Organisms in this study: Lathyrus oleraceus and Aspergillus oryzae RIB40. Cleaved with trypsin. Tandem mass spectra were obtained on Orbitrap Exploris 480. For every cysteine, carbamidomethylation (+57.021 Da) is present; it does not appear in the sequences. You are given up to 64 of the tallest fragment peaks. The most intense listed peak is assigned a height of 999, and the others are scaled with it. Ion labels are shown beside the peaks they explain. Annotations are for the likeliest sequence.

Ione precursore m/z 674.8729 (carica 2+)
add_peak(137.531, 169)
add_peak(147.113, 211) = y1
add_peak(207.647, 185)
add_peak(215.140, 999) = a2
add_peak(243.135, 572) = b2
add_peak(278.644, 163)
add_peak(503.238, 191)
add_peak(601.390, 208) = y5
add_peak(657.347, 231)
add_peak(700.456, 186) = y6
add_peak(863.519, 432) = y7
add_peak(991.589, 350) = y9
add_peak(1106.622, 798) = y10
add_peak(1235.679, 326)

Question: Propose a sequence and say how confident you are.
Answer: IEDGAYVLLEVK
Probability: 0.99

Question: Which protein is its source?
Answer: Phosphatidylglycerol/phosphatidylinositol transfer protein (pltp, O94183, Aspergillus oryzae), residues 88 to 99.

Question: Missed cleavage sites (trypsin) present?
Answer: No missed sites.